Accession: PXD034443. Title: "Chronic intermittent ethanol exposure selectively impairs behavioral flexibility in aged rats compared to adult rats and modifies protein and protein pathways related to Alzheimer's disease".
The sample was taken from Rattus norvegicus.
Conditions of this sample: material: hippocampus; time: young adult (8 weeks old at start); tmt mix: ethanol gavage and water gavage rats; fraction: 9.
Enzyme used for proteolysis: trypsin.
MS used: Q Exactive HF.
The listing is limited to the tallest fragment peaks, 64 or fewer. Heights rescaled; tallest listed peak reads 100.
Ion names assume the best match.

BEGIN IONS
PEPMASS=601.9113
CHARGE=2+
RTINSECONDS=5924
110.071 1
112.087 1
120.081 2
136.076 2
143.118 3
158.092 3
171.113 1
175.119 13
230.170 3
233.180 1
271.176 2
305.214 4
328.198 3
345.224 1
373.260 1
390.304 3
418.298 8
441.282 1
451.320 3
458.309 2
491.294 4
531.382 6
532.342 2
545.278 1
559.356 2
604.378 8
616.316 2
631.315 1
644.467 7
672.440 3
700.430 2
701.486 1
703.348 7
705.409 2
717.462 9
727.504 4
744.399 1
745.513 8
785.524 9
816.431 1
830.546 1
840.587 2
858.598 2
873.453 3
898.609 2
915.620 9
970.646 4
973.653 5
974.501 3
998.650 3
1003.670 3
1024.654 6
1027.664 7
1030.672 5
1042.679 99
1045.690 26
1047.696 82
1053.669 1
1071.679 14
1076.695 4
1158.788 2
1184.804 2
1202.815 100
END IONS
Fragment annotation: 175.119 y1 +R, 345.224 y3 +GI, 458.309 y4 +L, 559.356 y5 +T, 672.440 y6 +L, 785.524 y7 +L, 418.298 b1 +[+304.2071]-I, 531.382 b2 +L, 644.467 b3 +L, 745.513 b4 +T, 858.598 b5 +L, 915.620 b6 +G, 158.092 y1-NH3, 271.176 y2-NH3, 328.198 y3-NH3, 441.282 y4-NH3, 727.504 b4-H2O, 840.587 b5-H2O, 390.304 a1, 1202.815 precursor, 112.087 R-NH3 immonium, 305.214 intact tag
Sequence: [+304.2071]-ILLTLGIR (99%)
Elemental formula: C50[13C]7H104N12[15N]2O13
Precursor error: -0.2 ppm
Bond coverage: 7 of 7
Stretches of unproven order: none